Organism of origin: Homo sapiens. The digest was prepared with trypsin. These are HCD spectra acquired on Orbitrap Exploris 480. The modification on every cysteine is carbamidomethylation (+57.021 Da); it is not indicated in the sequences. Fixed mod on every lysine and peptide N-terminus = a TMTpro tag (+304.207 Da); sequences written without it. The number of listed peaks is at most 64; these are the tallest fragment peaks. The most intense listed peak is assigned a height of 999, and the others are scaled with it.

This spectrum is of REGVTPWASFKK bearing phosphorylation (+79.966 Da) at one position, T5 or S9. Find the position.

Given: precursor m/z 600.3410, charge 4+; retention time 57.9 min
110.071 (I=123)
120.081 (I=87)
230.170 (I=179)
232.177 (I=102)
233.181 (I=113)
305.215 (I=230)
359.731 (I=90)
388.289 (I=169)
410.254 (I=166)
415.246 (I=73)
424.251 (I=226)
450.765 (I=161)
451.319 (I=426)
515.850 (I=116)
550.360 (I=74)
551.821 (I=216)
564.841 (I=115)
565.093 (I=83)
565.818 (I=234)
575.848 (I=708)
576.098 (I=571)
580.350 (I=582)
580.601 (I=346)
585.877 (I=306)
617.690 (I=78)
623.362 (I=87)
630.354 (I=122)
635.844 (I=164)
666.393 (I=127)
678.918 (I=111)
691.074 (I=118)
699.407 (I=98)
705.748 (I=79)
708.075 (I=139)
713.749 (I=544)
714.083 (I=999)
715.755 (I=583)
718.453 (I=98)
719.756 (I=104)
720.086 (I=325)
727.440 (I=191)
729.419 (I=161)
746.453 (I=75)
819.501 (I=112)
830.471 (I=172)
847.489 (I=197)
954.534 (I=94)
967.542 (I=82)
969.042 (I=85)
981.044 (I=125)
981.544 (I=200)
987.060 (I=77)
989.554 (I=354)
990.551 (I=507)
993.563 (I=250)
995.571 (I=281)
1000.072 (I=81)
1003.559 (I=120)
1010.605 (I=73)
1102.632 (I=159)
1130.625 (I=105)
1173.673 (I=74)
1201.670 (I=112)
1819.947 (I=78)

The residue carrying it is S9: REGVTPWAS[Phospho]FKK. Take b(5) 2+ at 424.251, b(7) 2+ at 565.818 and b(5) at 847.489: this evidence fits S9 and not T5.

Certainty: very high
Peak annotations:
| m/z | ion |
|---|---|
| 120.08 | immonium F |
| 305.22 | whole tag |
| 415.25 | b(5)-H2O 2+ |
| 424.25 | b(5) 2+ |
| 451.32 | y(1) |
| 515.85 | y(3) 2+ |
| 550.36 | y(4)-H3PO4 2+ |
| 565.82 | b(7) 2+ |
| 575.85 | parent-H3PO4 4+ |
| 576.10 | parent-H3PO4 4+ iso1 |
| 585.88 | y(5)-H3PO4 2+ |
| 630.35 | b(3)-NH3 |
| 635.84 | b(9)-H3PO4 2+ |
| 678.92 | y(6)-H3PO4 2+ |
| 718.45 | a(4) |
| 727.44 | y(7)-H3PO4 2+ |
| 729.42 | b(4)-NH3 |
| 746.45 | b(4) |
| 819.50 | a(5) |
| 830.47 | b(5)-NH3 |
| 847.49 | b(5) |
| 1102.63 | a(7) |
| 1130.63 | b(7) |
| 1173.67 | a(8) |
| 1201.67 | b(8) |